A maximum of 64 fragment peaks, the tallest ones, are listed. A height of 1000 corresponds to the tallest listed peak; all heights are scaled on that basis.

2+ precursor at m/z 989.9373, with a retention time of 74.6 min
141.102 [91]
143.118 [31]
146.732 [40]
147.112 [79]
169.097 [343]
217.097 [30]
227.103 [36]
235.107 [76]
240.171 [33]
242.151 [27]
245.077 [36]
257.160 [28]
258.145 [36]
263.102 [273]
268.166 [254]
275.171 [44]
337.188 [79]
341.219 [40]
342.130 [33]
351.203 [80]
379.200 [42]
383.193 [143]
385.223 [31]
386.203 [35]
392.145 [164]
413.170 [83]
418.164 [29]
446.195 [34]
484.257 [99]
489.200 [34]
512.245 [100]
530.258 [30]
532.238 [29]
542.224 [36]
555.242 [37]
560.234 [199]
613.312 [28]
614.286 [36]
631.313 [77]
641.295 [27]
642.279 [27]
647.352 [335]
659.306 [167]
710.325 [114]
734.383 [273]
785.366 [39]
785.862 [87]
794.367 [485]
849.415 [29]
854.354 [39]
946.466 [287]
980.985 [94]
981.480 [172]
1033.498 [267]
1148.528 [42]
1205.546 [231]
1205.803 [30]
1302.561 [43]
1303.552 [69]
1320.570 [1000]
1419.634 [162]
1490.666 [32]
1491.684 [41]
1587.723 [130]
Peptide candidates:
1. FDEPAVN(deam)GDSPDSPFQQK	0.99
Monoisotopic mass: 1977.8592 Da
Error: +0.4 ppm
Share of listed intensity explained: 83%
Bond coverage: 14 of 17
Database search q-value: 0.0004
Protein match: Isochorismate synthase EntC (entC, P0AEJ3)
Residues: 39-56
Taxon: Escherichia coli
Observed mass: 1977.860 Da
Order taken from the database: F1-D2, P14-Q16
Fragment annotation:
y1 147.11
y2 275.17
y5 647.35
y6 734.38
y7 849.42
y8 946.47
y9 1033.50
y10 1148.53
y11 1205.55
y12 1320.57
y13 1419.63
y13++ 710.33
y14 1490.67
y15 1587.72
y15++ 794.37
b2 263.10
b3 392.15
b4 489.20
b5 560.23
b6 659.31
y2-H2O 257.16
y2-NH3 258.15
y3-NH3 386.20
y12-H2O 1302.56
y12-NH3 1303.55
y15-H2O++ 785.37
y15-NH3++ 785.86
b5-H2O 542.22
b6-H2O 641.30
a2 235.11
a5 532.24
a6 631.31
PA-CO internal 141.10
PA internal 169.10
EP internal 227.10
DE internal 245.08
PAV internal 268.17
DEP internal 342.13
PAVN(deam) internal 383.19
DEPA internal 413.17
PAVN(deam)GD internal 555.24

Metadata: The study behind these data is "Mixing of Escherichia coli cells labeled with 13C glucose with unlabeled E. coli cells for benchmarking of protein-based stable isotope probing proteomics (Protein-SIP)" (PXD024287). This one is from Escherichia coli. Benchmark for protein-based stable isotope probing (Protein-SIP) algorithms. Escherichia coli was grown to near-complete labeling on M9 glucose in which 1% or 10% of the glucose was single-carbon (13C2) or fully labeled (13C1-6) 13C glucose, in triplicate cultures. Labeled cells were then mixed with unlabeled cells at fixed ratios (50% to 99% unlabeled) to test quantification of partial labeling. Experimental condition: strain: K-12; material: cell pellet; medium: M9 minimal medium with glucose. The peptides result from digestion with trypsin. Spectra from Q Exactive Plus, fragmentation method HCD.